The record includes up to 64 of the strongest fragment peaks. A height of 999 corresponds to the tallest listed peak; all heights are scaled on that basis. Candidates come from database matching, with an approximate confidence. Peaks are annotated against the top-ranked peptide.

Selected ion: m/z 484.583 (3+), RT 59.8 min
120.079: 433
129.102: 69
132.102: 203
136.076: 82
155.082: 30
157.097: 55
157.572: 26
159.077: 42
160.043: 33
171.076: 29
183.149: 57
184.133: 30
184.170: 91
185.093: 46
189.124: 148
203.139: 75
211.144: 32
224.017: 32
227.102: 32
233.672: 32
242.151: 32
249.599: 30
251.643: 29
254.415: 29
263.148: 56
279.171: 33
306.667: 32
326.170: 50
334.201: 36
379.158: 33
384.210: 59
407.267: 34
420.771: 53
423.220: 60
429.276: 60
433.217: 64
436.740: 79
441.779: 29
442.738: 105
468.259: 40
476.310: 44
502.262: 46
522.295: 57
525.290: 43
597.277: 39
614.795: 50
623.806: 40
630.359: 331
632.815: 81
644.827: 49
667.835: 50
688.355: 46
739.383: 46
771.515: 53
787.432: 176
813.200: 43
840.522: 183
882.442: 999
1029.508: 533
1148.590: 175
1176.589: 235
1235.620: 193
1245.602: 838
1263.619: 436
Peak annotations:
120.079: immonium F
159.077: SA internal
189.124: y2
263.148: b4^2+
384.210: b6^2+
423.220: y4
433.217: b7-17^2+
525.290: b4
623.806: b10-17^2+
667.835: b11^2+
882.442: b7
1029.508: b8
1148.590: a9
1176.589: b9
1235.620: a10
1245.602: b10-18
1263.619: b10
Best candidate: RPRDLEDFFSAV (near certain, 98%)
Modified residues: none
Formula: C65H98N18O20
Monoisotopic mass: 1450.7205 Da
Explained intensity: 60%
Bond coverage: 7 of 11
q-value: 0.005
From protein: Probable RNA-binding protein 23 (RBM23, Q86U06)
Observed mass: 1450.727 Da
Order not fixed by the main ion series: R1-D4, L5-E6

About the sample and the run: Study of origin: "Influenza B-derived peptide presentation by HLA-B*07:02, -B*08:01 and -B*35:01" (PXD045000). Sample origin: Homo sapiens. Experimental condition: strain: C1R.B*07:02; material: B-lymphoblastoid cells; genotype: transfected with HLA-B*07:02; treatment: uninfected; extract: HLA class I peptides immunopurified with W6/32 antibody; fraction: pool 5. These peptides were analyzed without prior protease digestion. The measurements were made on Q Exactive.